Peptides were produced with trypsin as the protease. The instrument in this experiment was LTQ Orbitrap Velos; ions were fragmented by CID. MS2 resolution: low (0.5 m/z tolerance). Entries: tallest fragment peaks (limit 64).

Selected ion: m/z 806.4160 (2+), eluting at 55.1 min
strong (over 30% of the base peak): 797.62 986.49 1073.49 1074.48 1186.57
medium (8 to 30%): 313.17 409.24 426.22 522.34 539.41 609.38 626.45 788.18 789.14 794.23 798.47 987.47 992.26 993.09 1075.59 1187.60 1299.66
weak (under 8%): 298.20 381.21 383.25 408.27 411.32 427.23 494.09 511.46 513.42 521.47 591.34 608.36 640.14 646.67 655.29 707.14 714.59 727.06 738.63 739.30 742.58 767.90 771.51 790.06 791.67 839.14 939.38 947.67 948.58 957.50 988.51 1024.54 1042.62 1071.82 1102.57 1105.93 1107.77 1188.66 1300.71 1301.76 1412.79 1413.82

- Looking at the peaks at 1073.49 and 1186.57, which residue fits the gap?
  The interval measures 113.08 and matches leucine or isoleucine (L/I), residue mass 113.08.

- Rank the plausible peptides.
  QALLLSPAYSEYEK (confident)

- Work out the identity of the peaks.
  y5 at 655.29, y8 at 986.49, y9 at 1073.49, y10 at 1186.57, y11 at 1299.66, y12 at 1412.79, y13^2+ at 742.58, b3 at 313.17, b4 at 426.22, b5 at 539.41, b6 at 626.45, b9 at 957.50, b4-H2O at 408.27, b4-NH3 at 409.24, b5-H2O at 521.47, b5-NH3 at 522.34, b6-H2O at 608.36, b6-NH3 at 609.38, a5 at 511.46, precursor-H2O^2+ at 797.62, b4 iso1 at 427.23, y8 iso1 at 987.47, y9 iso1 at 1074.48, y10 iso1 at 1187.60, y11 iso1 at 1300.71, y12 iso1 at 1413.82

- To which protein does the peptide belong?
  Threonine-phosphate decarboxylase (CD630_26920, Q183C6), residues 97 to 110.

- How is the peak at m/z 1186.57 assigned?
  The peak at m/z 1186.57 comes from y10, that is, the last 10 residues (LSPAYSEYEK), charge 1+.